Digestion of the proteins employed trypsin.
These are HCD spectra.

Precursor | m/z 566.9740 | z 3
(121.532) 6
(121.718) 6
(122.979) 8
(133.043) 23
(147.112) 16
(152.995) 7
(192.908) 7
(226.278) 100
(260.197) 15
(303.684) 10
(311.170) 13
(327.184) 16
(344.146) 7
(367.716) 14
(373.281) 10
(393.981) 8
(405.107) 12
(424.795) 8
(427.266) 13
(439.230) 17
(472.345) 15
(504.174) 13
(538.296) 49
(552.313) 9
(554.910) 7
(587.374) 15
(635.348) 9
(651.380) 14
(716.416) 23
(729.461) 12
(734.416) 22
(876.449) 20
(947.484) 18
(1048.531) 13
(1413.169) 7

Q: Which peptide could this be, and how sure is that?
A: VPVNQITAC[+57.0215]EDVILK
ID confidence: 99%

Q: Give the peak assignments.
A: 538.296 -> b5+, 133.043 -> imm C(cam), 716.416 -> y6+, 734.416 -> b7-H2O+, 876.449 -> y7+, 947.484 -> y8+, 439.230 -> int. PVNQ, 147.112 -> y1+, 587.374 -> y5+, 260.197 -> y2+, 472.345 -> y4+, 651.380 -> b6+, 504.174 -> int. C[+57.0215]EDV, 1048.531 -> y9+, 311.170 -> int. PVN, 405.107 -> int. C[+57.0215]ED, 373.281 -> y3+, 552.313 -> int. PVNQI, 344.146 -> int. EDV

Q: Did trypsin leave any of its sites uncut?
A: None were missed.

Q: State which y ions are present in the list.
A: y1, y2, y3, y4, y5, y6, y7, y8 and y9.